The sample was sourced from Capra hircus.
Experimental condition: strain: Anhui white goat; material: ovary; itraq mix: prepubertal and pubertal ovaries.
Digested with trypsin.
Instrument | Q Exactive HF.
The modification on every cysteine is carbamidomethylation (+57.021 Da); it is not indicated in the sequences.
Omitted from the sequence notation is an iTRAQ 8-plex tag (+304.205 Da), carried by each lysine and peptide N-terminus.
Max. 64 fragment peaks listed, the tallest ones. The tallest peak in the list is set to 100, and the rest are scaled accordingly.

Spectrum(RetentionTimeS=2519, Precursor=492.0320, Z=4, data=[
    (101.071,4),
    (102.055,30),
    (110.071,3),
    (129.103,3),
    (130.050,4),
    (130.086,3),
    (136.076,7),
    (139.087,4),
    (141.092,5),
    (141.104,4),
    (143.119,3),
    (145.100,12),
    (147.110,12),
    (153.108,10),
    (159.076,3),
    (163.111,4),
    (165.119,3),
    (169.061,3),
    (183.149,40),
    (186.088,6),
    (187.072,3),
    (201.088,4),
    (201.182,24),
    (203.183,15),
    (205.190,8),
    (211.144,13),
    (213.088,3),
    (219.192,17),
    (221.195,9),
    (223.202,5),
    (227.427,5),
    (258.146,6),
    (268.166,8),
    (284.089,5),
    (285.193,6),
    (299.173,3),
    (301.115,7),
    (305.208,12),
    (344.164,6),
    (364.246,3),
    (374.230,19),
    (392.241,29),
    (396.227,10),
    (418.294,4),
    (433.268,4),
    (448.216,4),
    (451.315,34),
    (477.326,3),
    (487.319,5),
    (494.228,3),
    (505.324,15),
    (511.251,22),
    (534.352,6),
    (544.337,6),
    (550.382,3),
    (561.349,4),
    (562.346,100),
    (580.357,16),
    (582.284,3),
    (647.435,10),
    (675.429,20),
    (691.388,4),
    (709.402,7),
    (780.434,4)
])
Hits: {"SLGIPLGQDAEEK": "high, 99%"}
Error: -2.6 ppm
Matched intensity: 50%
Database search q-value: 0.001
From protein: Mitochondrial adenyl nucleotide antiporter SLC25A24 (SLC25A24, A0A452FU92)
Position in protein: 50-62
Protein's organism: Capra hircus
Observed mass: 1964.099 Da
Order not shown by the fragments: P5-D9
Peak assignments: b3 562.35; y1 451.32; imm(E) 102.06; b1 392.24; internal PLGQD 511.25; b4 675.43; y2 580.36; b2 505.32; a4 647.44; internal GIP 268.17; y3 709.40; b3-H2O 544.34; a3 534.35; b2-H2O 487.32; y3-H2O 691.39; imm(Q) 101.07; y4 780.43; internal PLGQDA 582.28; a1 364.25; a2 477.33